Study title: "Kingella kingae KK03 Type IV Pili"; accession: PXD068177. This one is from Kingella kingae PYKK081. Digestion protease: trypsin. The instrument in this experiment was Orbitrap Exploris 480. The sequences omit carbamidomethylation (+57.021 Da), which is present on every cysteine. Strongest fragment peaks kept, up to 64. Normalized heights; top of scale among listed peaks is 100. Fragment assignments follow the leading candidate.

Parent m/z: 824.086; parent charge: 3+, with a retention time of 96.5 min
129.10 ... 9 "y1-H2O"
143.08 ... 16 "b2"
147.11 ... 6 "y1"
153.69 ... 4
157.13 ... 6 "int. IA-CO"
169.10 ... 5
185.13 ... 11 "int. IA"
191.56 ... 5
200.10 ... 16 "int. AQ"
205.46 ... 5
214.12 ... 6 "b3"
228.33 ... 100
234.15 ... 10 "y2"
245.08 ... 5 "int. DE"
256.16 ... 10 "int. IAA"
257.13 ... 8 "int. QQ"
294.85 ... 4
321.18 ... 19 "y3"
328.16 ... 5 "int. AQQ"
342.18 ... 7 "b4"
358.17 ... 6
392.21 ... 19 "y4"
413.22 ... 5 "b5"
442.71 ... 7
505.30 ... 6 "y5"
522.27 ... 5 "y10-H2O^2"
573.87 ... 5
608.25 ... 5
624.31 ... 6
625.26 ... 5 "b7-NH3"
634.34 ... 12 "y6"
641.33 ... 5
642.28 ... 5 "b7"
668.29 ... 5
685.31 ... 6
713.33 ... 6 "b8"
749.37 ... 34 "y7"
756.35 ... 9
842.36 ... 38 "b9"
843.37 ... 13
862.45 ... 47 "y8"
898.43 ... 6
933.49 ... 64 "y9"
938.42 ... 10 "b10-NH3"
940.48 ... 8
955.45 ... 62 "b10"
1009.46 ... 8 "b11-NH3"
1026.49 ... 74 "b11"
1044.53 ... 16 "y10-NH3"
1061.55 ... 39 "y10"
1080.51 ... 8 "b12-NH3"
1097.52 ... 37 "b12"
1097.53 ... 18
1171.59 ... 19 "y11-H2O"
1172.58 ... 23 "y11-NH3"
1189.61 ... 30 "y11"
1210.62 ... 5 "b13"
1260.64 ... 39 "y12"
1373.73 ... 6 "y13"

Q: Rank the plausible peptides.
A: AAAQADNAEIAALAQQALDELASSK (confident)

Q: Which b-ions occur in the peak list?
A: b2, b3, b4, b5, b7, b8, b9, b10, b11, b12 and b13.